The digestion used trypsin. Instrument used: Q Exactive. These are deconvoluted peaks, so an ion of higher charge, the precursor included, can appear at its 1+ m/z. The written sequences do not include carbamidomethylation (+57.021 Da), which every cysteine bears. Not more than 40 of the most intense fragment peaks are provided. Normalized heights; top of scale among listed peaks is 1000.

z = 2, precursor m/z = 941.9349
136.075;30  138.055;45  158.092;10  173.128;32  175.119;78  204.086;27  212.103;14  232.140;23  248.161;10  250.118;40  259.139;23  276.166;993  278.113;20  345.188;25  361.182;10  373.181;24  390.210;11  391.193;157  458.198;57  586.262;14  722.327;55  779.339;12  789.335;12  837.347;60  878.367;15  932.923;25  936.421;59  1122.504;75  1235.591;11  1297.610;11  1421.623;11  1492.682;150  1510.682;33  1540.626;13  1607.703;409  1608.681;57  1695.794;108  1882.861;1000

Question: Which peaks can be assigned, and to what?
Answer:
mz,ion
136.08,imm Y
158.09,y(1)-NH3+
175.12,y(1)+
259.14,y(2)-NH3+
276.17,y(2)+
373.18,y(3)-H2O+
391.19,y(3)+
458.20,b(4)+
586.26,b(5)+
779.34,y(6)+
878.37,b(7)+
932.92,p-H2O++
1297.61,y(10)+
1492.68,b(12)+
1607.70,b(13)+
1882.86,p+

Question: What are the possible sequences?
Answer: ADRDQYELLCLDN(+0.98)TR [secure, 99%]

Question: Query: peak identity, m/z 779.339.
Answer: What appears at m/z 779.339 is y(6)+, namely the last 6 residues (CLDNTR), charge 1+.

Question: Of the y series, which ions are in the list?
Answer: y1, y2, y3, y6 and y10.

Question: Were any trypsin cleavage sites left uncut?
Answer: Cleavage was missed after R3, for a total of 1.